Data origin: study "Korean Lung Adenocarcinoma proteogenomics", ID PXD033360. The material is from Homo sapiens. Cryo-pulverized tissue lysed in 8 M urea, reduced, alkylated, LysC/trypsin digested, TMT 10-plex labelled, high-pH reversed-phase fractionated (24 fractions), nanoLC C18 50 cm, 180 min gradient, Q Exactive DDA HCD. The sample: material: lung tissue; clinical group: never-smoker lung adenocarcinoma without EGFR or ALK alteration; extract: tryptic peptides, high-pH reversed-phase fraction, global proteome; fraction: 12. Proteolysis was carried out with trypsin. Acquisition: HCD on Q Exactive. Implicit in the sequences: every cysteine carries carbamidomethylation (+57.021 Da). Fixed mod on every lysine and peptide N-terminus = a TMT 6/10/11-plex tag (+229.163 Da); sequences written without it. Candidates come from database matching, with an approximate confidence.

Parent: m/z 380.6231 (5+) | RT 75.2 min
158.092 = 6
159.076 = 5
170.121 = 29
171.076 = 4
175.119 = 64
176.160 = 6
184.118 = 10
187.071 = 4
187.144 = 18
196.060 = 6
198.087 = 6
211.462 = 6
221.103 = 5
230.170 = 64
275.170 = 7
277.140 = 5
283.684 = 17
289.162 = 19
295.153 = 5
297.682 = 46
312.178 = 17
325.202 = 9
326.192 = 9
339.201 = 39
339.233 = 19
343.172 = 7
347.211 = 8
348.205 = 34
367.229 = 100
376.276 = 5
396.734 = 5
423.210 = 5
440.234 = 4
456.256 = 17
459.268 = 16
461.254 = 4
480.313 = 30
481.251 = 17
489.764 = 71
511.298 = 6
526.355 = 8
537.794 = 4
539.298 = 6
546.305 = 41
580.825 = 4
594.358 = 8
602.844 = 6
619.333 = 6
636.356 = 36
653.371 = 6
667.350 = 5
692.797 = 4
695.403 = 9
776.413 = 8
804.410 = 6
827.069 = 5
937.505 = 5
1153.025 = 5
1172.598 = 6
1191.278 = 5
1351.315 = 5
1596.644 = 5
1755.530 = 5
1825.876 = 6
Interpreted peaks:
y1: 175.119
y2: 312.178
y3: 440.234
y5: 636.356
y6^2: 396.734
y7^2: 461.254
y8^2: 489.764
y9^2: 546.305
y10^2: 602.844
y11^2: 653.371
b1: 367.229
b1^2: 184.118
b2: 480.313
b3: 594.358
b3^2: 297.682
b4: 695.403
b4^2: 348.205
y1-NH3: 158.092
y2-NH3: 295.153
y3-NH3: 423.210
y5-NH3: 619.333
y8-NH3^2: 481.251
y9-NH3^2: 537.794
b4-H2O^2: 339.201
a1: 339.233
internal-GE-CO: 159.076
internal-GE: 187.071
internal-GER: 343.172
internal-LGER: 456.256
tag ion: 230.170
Proposed sequence: HLNTLLGERPVQHR
Chance of being right: 0.99
Monoisotopic mass: 1898.0802 Da
Intensity explained: 72%
Cleavages seen: 12 of 13
Termini: one end was not made by the enzyme